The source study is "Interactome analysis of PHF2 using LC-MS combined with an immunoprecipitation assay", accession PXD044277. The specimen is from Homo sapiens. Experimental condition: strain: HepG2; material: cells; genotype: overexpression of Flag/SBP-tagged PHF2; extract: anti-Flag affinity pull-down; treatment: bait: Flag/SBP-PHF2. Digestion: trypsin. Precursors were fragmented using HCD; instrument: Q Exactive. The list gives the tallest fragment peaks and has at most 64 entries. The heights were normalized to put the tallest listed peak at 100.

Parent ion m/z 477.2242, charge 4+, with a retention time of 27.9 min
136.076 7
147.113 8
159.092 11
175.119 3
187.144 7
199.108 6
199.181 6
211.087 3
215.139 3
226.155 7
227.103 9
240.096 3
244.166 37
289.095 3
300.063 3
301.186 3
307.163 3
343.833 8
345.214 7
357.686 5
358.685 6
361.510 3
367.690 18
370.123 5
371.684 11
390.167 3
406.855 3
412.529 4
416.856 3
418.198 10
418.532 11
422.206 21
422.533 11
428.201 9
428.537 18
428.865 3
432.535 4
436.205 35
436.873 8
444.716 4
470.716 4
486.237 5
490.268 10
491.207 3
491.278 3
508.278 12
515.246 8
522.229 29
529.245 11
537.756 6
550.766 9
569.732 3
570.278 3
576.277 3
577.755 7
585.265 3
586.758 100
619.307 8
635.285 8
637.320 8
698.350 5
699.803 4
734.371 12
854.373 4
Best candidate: (+57.02)-RNREEEWDPEYTPK (45%); else RNRE(+57.02)EEWDPEYTPK (20%); else RNREE(+57.02)EWDPEYTPK (5%); else another sequence or form (30%)
Precursor neutral mass: 1904.868 Da
Ions assigned for the first candidate:
136.076 Y immonium
147.113 y1
159.092 W immonium
199.108 int TP
226.155 y2-H2O
227.103 int PE
244.166 y2
307.163 b4 2+
345.214 y3
358.685 y6-H2O 2+
367.690 y6 2+
371.684 b5 2+
390.167 int PEY
436.205 b6 2+
490.268 y4-H2O
508.278 y4
529.245 b7 2+
577.755 b8-H2O 2+
586.758 b8 2+
619.307 y5-H2O
635.285 b9 2+
637.320 y5
699.803 b10 2+
734.371 y6
854.373 b6-NH3